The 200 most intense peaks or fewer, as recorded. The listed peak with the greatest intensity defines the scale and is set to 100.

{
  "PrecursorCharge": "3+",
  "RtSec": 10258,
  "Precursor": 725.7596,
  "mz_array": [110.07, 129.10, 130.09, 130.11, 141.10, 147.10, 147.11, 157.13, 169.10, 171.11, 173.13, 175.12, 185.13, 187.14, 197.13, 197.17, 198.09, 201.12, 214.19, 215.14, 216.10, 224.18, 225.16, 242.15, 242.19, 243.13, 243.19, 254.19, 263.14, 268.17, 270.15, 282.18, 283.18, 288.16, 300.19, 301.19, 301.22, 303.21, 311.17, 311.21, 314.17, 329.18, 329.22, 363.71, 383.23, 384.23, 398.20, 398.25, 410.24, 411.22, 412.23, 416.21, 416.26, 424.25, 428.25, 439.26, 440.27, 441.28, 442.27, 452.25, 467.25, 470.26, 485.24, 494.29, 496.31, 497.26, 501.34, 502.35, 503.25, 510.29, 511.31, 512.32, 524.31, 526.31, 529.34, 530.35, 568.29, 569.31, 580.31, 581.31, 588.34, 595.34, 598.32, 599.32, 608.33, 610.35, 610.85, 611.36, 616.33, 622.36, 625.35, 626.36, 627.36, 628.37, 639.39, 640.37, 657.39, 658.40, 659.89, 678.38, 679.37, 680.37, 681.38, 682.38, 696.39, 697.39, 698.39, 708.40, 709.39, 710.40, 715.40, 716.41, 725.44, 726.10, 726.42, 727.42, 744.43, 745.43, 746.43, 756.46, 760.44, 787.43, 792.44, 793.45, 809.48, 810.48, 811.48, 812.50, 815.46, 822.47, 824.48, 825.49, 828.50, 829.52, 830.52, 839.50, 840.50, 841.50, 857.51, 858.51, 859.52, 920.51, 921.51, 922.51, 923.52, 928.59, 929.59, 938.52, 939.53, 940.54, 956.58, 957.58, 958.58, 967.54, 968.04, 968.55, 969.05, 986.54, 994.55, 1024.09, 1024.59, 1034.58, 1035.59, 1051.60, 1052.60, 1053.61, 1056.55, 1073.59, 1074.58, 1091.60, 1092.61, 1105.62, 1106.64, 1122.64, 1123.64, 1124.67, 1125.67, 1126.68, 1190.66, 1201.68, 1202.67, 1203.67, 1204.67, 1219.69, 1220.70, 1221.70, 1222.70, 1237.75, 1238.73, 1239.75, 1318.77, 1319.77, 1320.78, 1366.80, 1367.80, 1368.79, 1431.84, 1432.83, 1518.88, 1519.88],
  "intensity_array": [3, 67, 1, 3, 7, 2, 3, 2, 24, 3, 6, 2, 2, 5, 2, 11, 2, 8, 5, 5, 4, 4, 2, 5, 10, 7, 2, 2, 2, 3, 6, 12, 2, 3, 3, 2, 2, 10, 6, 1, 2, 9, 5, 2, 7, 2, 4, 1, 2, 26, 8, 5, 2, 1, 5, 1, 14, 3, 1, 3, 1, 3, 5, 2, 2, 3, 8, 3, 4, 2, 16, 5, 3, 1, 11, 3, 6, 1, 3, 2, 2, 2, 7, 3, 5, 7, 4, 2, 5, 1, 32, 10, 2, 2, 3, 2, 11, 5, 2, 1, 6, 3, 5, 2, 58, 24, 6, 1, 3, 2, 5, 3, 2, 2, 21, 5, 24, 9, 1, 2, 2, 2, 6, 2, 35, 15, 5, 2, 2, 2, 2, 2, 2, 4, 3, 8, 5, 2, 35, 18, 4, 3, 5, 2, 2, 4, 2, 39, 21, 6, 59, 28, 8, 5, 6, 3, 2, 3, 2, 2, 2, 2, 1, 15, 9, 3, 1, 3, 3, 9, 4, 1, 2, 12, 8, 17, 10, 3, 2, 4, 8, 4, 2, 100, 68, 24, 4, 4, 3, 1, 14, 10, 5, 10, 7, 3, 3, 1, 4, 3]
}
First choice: KISSIQSIVPALEIANAHRK
Certainty: 99%
Modified residues: none
Intensity explained: 85%
Backbone bonds with an ion: 18 of 19
Organism: Homo sapiens
Measured neutral mass: 2174.257 Da
Order not shown by the fragments: S4-I5
Assigned peaks: 1219.69 y11, 1220.70 y11 13C, 129.10 y1-H2O, 956.58 b9, 696.39 y6, 938.52 y8, 857.51 b8, 809.48 y7, 625.35 y5, 957.58 b9 13C, 411.22 int. PALE, 744.43 b7, 169.10 int. PA, 1221.70 y11 13C2, 697.39 y6 13C, 939.53 y8 13C, 858.51 b8 13C, 1124.67 b11, 511.31 y4, 1051.60 y9, 810.48 y7 13C, 440.27 y3, 1318.77 y12, 282.18 int. PAL, 1122.64 y10, 657.39 b6, 529.34 b5, 303.21 y2, 242.19 b2, 1319.77 y12 13C, 626.36 y5 13C, 1125.67 b11 13C, 1366.80 b13, 745.43 b7 13C, 329.18 int. SIQ, 1052.60 y9 13C, 1202.67 y11-NH3, 201.12 int. IS, 1123.64 y10 13C, 839.50 b8-H2O, 958.58 b9 13C2, 501.34 a5, 412.23 int. PALE 13C, 610.35 y11^2, 1367.80 b13 13C, 141.10 int. PA-CO, 243.13 int. LE, 270.15 int. ISS-H2O, 679.37 y6-NH3, 311.17 int. SIQ-H2O, 173.13 int. IS-CO, 698.39 y6 13C2, 968.04 y18^2 13C, 940.54 y8 13C2, 792.44 y7-NH3, 242.15 int. IQ, 512.32 y4 13C, 215.14 int. LE-CO, 658.40 b6 13C, 840.50 b8-H2O 13C, 329.22 b3, 214.19 a2, 811.48 y7 13C2, 1320.78 y12 13C2, 608.33 y5-NH3, 967.54 y18^2, 428.25 int. QSIV, 1222.70 y11 13C3, 1203.67 y11-NH3 13C, 1518.88 y14, 859.52 b8 13C2, 829.52 a8, 610.85 y11^2 13C, 216.10 int. QS, 224.18 b2-H2O, 928.59 a9, 1201.68 y11-H2O, 1237.75 b12, 130.11 y1-H2O 13C, 1368.79 b13 13C2, 968.55 y18^2 13C2, 1126.68 b11 13C2, 524.31 int. PALEI, 530.35 b5 13C, 441.28 y3 13C, 1431.84 y13, 680.37 y6-NH3 13C, 920.51 y8-H2O, 147.11 y1, 288.16 int. ISS, 1053.61 y9 13C2, 502.35 a5 13C, 830.52 a8 13C, 300.19 int. SIV, 1519.88 y14 13C, 110.07 imm H, 268.17 int. VPA, 639.39 b6-H2O, 824.48 b16-NH3^2, 198.09 int. QS-H2O, 1024.09 y19^2, 627.36 y5 13C2, 611.36 y11^2 13C2, 640.37 b6-NH3, 197.13 int. VP, 659.89 y12^2, 1204.67 y11-NH3 13C2, 1024.59 y19^2 13C, 841.50 b8-H2O 13C2, 363.71 b7-H2O^2, 929.59 a9 13C, 595.34 int. PALEIA, 815.46 y15-NH3^2, 969.05 y18^2 13C3, 283.18 int. PAL 13C, 157.13 int. AL-CO, 793.45 y7-NH3 13C, 225.16 b2-NH3, 1034.58 y9-NH3, 185.13 int. AL, 243.19 b2 13C, 314.17 int. ALE, 301.22 a3, 1432.83 y13 13C, 311.21 b3-H2O, 130.09 y1-NH3, 442.27 int. IQSI, 1035.59 y9-NH3 13C, 1105.62 y10-NH3, 526.31 y9^2, 746.43 b7 13C2

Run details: This one is from Homo sapiens. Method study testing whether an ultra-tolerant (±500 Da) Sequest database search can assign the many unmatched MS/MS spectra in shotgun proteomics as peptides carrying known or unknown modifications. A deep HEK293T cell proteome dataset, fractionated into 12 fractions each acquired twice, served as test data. HEK293T cell lysate digested and fractionated offline into 12 fractions; each fraction analysed by LC-MS/MS on a Q Exactive in duplicate (A/B). Digestion was done with trypsin. Fragmentation by HCD.